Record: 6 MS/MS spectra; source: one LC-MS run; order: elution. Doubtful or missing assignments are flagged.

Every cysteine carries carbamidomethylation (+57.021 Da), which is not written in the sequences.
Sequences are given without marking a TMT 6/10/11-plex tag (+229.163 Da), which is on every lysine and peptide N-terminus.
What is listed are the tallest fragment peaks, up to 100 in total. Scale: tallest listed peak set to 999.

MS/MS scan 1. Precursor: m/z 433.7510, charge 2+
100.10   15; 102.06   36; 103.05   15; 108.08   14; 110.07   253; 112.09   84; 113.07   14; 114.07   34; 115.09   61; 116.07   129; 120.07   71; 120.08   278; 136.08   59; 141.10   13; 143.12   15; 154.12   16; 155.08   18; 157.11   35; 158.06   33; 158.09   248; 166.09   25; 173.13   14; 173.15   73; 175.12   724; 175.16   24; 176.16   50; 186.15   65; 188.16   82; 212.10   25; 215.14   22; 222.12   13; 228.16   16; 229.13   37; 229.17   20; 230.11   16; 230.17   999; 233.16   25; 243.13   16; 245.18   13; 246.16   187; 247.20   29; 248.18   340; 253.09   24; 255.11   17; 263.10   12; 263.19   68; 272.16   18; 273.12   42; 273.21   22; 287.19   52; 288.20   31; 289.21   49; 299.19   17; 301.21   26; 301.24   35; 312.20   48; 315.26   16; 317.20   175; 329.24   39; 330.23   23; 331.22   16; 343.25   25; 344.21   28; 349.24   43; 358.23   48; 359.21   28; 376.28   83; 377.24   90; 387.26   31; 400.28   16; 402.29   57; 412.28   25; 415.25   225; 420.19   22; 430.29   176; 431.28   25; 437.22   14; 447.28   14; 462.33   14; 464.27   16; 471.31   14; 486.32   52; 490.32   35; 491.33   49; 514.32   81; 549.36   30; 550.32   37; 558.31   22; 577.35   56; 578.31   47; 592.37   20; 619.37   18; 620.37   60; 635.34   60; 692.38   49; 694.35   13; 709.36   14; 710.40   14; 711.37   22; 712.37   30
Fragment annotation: nothing assigned
Call: not identified

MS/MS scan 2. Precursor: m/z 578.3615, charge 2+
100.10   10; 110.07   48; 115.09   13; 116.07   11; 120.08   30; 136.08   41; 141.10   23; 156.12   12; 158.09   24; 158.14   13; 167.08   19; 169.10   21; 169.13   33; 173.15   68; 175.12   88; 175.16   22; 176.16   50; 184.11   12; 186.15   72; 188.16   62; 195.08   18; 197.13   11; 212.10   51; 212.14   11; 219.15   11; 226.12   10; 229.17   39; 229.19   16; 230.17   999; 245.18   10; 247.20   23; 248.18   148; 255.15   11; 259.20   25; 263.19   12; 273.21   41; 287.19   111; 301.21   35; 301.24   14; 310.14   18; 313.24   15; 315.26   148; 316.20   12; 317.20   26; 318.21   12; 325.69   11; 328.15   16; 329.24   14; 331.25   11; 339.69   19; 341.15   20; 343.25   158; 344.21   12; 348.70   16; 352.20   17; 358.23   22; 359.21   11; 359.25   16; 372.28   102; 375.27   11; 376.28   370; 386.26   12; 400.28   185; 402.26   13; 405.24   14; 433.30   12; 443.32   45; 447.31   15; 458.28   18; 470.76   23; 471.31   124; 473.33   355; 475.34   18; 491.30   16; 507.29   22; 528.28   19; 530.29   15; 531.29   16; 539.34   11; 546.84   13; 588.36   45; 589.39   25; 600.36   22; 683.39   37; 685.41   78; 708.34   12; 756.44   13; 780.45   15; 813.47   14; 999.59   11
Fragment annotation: 230.17 whole tag | 259.20 a1 | 287.19 b1 | 310.14 int PPD | 359.25 y1-NH3 | 372.28 a2 | 376.28 y1 | 400.28 b2 | 443.32 a3 | 471.31 b3 | 491.30 y2 | 588.36 y3 | 685.41 y4 | 756.44 y5 | 780.45 b6
Call: GLAPPDK
How sure: good
PTMs: only the fixed ones
Molecular formula: C47[13C]8H92N10[15N]2O14
Error: +1.7 ppm
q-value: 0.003

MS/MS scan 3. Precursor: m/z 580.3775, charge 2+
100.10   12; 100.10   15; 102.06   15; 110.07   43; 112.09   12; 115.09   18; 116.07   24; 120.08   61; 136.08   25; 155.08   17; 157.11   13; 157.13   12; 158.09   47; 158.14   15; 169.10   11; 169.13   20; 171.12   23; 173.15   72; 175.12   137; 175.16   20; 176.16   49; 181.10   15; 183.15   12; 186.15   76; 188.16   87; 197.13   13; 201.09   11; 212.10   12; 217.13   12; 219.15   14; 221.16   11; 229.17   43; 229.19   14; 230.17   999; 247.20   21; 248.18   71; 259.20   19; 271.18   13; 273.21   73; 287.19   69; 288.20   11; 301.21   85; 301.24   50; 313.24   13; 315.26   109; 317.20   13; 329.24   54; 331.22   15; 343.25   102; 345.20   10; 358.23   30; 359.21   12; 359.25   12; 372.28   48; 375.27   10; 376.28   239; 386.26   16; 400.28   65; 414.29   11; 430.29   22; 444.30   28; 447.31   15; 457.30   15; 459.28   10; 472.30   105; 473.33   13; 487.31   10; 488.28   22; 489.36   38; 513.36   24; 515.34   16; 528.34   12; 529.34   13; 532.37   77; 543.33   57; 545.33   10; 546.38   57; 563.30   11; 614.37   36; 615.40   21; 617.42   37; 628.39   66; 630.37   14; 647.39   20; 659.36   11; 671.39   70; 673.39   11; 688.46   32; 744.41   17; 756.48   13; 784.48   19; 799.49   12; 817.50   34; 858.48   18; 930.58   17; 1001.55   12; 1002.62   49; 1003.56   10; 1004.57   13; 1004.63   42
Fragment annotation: 102.06 imm E | 230.17 whole tag | 315.26 a1 | 343.25 b1 | 359.25 y1-NH3 | 376.28 y1 | 444.30 a2 | 472.30 b2 | 489.36 y2 | 515.34 a3 | 543.33 b3 | 546.38 y3 | 614.37 b4 | 617.42 y4 | 671.39 b5 | 688.46 y5 | 756.48 a6 | 784.48 b6 | 799.49 y6-H2O | 817.50 y6
Call: IEAAGLK
How sure: fair

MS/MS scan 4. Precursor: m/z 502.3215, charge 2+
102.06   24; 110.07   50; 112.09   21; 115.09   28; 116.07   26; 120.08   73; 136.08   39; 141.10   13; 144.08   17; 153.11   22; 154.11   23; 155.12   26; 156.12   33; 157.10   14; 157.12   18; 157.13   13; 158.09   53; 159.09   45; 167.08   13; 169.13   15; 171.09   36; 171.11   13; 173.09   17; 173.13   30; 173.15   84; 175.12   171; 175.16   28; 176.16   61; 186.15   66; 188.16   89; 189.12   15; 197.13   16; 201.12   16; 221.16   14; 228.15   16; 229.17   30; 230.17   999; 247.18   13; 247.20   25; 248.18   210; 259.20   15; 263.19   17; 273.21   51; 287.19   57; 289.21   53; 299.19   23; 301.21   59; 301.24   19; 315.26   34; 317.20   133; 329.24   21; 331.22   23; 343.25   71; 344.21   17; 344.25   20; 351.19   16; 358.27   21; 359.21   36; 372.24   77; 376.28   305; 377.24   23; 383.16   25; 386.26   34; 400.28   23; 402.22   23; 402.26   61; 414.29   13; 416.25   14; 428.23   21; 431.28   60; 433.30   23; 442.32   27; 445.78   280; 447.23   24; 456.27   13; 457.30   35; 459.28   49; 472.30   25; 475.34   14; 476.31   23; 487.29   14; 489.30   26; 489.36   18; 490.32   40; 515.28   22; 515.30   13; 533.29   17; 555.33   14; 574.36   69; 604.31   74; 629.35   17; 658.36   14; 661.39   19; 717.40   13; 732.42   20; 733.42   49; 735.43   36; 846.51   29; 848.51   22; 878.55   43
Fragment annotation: nothing assigned
Call: no reliable match

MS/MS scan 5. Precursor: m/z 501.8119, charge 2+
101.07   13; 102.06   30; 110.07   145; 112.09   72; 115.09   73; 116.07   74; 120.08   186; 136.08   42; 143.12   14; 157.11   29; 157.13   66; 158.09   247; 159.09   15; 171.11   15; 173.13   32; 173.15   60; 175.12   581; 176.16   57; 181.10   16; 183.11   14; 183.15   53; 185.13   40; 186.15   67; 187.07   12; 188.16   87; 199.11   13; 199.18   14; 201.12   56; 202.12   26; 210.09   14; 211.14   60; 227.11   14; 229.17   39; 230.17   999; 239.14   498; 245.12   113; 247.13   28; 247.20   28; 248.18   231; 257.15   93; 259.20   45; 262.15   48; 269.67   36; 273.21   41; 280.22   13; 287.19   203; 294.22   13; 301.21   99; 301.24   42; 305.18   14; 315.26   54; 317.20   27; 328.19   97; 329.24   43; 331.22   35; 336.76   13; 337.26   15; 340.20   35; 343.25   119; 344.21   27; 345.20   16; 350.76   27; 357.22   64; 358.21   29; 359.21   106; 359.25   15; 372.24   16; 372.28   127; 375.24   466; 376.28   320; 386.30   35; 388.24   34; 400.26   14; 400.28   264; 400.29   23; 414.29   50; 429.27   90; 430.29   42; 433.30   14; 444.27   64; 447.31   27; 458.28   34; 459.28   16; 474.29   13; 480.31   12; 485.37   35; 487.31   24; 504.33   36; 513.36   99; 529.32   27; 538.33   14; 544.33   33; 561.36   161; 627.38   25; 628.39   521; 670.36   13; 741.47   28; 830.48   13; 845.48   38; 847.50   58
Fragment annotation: 112.09 imm R-NH3 | 157.11 y1-H2O | 158.09 y1-NH3 | 175.12 y1 | 230.17 whole tag | 245.12 y2-NH3 | 259.20 a1 | 262.15 y2 | 287.19 b1 | 357.22 y3-H2O | 358.21 y3-NH3 | 372.28 a2 | 375.24 y3 | 400.28 b2 | 485.37 a3 | 513.36 b3 | 628.39 b4 | 741.47 b5
Call: GLIDLSR
How sure: fair

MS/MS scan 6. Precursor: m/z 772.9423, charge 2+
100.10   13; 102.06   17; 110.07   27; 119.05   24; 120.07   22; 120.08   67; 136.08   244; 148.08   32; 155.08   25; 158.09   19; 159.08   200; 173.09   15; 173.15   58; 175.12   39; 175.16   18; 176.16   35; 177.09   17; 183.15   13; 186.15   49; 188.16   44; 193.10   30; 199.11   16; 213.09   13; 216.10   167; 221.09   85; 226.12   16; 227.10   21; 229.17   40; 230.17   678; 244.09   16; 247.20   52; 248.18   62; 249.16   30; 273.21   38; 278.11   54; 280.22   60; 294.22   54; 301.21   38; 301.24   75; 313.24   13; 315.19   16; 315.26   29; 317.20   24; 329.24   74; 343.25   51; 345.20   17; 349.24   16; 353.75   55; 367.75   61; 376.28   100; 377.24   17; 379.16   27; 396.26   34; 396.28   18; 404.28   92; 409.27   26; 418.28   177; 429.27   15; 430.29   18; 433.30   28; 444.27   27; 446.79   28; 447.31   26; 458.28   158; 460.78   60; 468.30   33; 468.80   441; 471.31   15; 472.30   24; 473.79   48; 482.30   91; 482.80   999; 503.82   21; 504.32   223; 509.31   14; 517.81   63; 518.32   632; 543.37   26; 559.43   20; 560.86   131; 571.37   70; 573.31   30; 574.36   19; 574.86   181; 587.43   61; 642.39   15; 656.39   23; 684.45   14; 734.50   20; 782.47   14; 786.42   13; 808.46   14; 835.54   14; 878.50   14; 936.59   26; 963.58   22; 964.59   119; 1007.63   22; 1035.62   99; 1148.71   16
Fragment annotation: 102.06 y1-H2O | 120.07 y1 | 120.08 imm F | 136.08 imm Y | 159.08 y2-H2O | 177.09 y2 | 216.10 y3-H2O | 230.17 whole tag | 278.11 int YGG | 379.16 y4-H2O | 509.31 b5-H2O++ | 518.32 b5++ | 559.43 a1 | 574.86 b6++ | 587.43 b1 | 656.39 b7++ | 734.50 b2 | 835.54 b3 | 936.59 a4 | 964.59 b4 | 1007.63 a5 | 1035.62 b5 | 1148.71 b6
Call: KFTEAIYGGT
How sure: firm
PTMs: only the fixed ones
Molecular formula: C66[13C]8H115N13[15N]2O20
Error: +3.1 ppm
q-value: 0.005

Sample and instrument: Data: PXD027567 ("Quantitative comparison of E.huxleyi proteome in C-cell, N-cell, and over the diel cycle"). Material from Emiliania huxleyi was analysed. The sample was digested using trypsin. Instrument = Q Exactive HF; fragmentation = HCD.